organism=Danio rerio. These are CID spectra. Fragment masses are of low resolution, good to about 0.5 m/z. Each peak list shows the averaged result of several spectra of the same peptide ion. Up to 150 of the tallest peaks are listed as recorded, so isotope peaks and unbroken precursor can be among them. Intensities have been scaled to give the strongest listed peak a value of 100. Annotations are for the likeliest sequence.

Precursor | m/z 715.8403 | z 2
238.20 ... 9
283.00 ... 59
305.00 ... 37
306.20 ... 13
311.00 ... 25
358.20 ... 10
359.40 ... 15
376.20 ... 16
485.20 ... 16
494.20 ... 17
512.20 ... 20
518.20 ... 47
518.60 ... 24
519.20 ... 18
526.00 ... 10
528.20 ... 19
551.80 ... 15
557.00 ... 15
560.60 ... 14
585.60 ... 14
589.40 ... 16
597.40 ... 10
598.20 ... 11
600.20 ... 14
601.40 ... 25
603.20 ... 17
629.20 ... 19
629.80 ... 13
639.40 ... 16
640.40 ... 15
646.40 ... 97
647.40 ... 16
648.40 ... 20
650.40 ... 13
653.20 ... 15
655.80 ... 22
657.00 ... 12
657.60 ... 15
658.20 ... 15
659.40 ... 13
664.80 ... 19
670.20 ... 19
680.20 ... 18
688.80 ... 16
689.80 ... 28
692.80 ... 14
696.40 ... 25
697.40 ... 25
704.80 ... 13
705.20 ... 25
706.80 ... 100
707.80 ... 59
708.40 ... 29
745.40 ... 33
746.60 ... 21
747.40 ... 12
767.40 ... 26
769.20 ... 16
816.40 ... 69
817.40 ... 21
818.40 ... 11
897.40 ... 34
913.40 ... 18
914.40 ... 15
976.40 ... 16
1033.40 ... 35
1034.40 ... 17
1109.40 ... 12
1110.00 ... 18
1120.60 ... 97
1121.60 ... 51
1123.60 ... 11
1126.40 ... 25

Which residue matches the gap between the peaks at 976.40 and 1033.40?
Observed 57.00, residue mass 57.02, matched to glycine (G).

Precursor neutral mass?
1429.666 Da, which is the difference m/z − 1.00728 multiplied by 2.

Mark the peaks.
y3+ (305.00); y5+ (518.20); y6+ (646.40); y7+ (745.40); y8+ (816.40); y9+ (976.40); y10+ (1033.40); y11+ (1120.60); b2+ (311.00); b8+ (913.40); b10+ (1126.40); b10-NH3+ (1109.40); a2+ (283.00); prec-H2O++ (706.80); y6+ isotope (647.40); y8+ isotope (817.40); y10+ isotope (1034.40); y11+ isotope (1121.60)

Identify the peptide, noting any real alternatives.
YFSGC[Carbamidomethyl]AVQNVSAK [high]